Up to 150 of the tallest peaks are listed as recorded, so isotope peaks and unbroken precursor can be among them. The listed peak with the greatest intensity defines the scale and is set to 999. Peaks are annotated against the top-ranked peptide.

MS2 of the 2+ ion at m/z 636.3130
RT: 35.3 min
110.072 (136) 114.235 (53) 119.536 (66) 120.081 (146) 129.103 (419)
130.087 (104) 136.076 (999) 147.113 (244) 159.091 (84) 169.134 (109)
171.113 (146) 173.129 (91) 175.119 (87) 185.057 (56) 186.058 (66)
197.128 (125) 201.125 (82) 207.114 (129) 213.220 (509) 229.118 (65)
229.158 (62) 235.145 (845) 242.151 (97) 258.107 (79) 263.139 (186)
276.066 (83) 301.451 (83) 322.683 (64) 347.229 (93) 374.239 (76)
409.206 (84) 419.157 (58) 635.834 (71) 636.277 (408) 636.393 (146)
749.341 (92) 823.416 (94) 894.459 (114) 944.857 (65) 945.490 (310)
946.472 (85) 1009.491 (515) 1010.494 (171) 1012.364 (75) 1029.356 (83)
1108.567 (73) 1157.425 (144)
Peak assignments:
129.103: y1-H2O
130.087: y1-NH3
136.076: imm(Y)
147.113: y1
173.129: internal LS-CO
201.125: internal LS
229.118: internal DL
235.145: a2
263.139: b2
347.229: y3
823.416: y7
894.459: y8
945.490: y9-CH4SO
1009.491: y9
1010.494: y9 13C
1108.567: y10
Peptide call: YVDAM[+15.9949]TDLSIK
Reliability: 0.99
Modifications: oxidation on M5
Elemental formula: C55H90N12O20S
Calculated monoisotopic mass: 1270.6115 Da
Mass error: -0.0 ppm
Bond coverage: 6 of 10
Precursor neutral mass: 1270.611 Da
Residues whose order the peaks leave open: M5-L8, S9-I10

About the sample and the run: The material is from Danio rerio. Sample conditions: material: gastrointestinal tract. The protein sample was treated with trypsin for digestion. Setup: Q Exactive HF, HCD.